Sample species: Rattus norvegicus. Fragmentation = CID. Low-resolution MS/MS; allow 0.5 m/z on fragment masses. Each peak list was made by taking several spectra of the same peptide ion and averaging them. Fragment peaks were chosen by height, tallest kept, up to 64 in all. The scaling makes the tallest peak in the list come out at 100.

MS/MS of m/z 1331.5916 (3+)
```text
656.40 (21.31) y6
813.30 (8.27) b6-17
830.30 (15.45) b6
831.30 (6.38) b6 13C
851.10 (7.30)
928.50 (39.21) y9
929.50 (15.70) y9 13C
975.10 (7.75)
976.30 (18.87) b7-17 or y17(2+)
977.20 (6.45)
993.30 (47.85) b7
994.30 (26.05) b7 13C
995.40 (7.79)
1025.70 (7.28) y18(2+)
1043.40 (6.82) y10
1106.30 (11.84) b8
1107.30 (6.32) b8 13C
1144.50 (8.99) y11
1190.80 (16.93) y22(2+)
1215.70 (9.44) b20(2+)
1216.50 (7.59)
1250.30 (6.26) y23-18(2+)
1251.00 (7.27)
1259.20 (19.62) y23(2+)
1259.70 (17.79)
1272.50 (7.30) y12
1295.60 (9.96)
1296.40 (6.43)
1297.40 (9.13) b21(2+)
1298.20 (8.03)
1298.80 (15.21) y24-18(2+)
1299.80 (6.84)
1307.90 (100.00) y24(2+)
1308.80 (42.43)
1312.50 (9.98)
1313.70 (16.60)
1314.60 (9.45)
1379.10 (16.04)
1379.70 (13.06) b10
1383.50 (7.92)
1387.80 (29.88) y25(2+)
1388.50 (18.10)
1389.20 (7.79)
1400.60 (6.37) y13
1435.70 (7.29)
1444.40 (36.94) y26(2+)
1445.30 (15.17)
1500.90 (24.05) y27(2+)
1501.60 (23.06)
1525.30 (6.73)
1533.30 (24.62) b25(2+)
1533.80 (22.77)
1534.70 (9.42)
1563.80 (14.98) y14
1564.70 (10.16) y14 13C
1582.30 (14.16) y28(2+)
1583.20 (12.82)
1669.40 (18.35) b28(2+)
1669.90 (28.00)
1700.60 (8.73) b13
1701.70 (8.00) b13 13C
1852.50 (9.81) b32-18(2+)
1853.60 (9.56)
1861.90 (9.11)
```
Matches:
* C[Pyro-carbamidomethyl]WEENQYLLC[Carbamidomethyl]PHSATAVSYHYQQTDSGQPSSIPR [very high, 99%]
Calculated monoisotopic mass: 3991.7530 Da; Intensity explained: 64%; Bond coverage: 16 of 33; Source protein: Threonine synthase-like 2 (Thnsl2, Q5M7T9)